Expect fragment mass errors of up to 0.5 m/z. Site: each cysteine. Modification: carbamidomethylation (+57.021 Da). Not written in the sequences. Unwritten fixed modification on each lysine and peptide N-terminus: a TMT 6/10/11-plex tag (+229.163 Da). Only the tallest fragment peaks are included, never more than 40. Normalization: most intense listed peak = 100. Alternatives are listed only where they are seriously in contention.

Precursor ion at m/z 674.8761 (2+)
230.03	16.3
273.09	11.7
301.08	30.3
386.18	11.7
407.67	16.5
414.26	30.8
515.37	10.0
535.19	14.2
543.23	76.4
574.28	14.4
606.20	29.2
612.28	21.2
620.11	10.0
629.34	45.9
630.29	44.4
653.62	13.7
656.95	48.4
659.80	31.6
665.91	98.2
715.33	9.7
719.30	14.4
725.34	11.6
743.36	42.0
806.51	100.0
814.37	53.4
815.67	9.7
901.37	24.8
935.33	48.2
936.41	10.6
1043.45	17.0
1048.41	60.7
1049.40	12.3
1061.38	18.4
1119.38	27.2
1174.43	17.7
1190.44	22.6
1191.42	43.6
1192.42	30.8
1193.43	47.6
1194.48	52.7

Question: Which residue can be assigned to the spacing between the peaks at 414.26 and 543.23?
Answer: The observed gap, 128.97, agrees with the residue mass of glutamate (E), 129.04.

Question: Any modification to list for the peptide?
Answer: No, nothing to report.

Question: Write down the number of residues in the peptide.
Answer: Number of residues: 10.

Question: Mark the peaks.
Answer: y4 = 535.19; y5 +A = 606.20; y6 +L = 719.30; y7 +S = 806.51; y8 +E = 935.33; y9 +L = 1048.41; b1 +A = 301.08; b2 +L = 414.26; b3 +E = 543.23; b5 +SL = 743.36; b6 +A = 814.37; b7 +S = 901.37; b8 +C = 1061.38; b9 +L = 1174.43; b4-H2O = 612.28; b5-H2O = 725.34; b8-H2O = 1043.45; a1 = 273.09; a2 = 386.18; a3 = 515.37; a5 = 715.33; p-H2O++ = 665.91; y8 isotope = 936.41; y9 isotope = 1049.40

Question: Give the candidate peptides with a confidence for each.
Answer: ALESLASCLR (99%)

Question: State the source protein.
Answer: Ribonucleases P/MRP protein subunit POP1 (POP1, P41812), residues 408 to 417.

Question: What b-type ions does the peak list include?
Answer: b1, b2, b3, b5, b6, b7, b8 and b9.